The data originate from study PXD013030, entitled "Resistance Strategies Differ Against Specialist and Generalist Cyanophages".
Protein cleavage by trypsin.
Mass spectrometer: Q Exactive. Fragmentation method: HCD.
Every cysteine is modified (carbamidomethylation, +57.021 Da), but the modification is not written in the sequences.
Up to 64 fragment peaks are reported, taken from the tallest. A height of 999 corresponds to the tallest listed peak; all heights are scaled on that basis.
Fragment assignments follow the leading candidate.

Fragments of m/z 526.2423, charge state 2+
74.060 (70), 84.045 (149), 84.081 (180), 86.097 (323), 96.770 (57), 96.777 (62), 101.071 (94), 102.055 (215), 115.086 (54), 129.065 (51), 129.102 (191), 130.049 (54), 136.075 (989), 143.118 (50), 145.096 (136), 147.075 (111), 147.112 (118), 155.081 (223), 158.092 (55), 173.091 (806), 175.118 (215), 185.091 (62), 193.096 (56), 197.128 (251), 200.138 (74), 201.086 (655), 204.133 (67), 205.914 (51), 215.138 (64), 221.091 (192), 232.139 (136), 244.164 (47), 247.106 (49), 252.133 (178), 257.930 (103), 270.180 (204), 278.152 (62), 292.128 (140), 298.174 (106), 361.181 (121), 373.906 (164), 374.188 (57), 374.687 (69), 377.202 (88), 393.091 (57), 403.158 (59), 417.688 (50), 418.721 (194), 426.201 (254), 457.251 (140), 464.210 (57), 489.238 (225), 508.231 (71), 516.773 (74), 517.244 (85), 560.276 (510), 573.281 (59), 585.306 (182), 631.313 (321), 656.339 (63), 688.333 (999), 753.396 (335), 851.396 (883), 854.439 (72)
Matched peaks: 175.12 = y1 +R | 232.14 = y2 +G | 361.18 = y3 +E | 489.24 = y4 +Q | 560.28 = y5 +A | 631.31 = y6 +A | 688.33 = y7 +G | 851.40 = y8 +Y | 426.20 = y8^2 | 201.09 = b2 +AE | 158.09 = y1-NH3 | 417.69 = y8-NH3^2 | 403.16 = b4-H2O | 173.09 = a2 | 129.07 = internal-GA | 193.10 = internal-YG-CO | 221.09 = internal-YG | 292.13 = internal-YGA | 84.05 = imm(E-H2O) | 101.07 = imm(Q) | 102.06 = imm(E) | 136.08 = imm(Y)
Matches:
- AEYGAAQEGR	0.99
Mods: none; Backbone bonds with an ion: 8 of 9; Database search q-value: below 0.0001; Observed mass: 1050.470 Da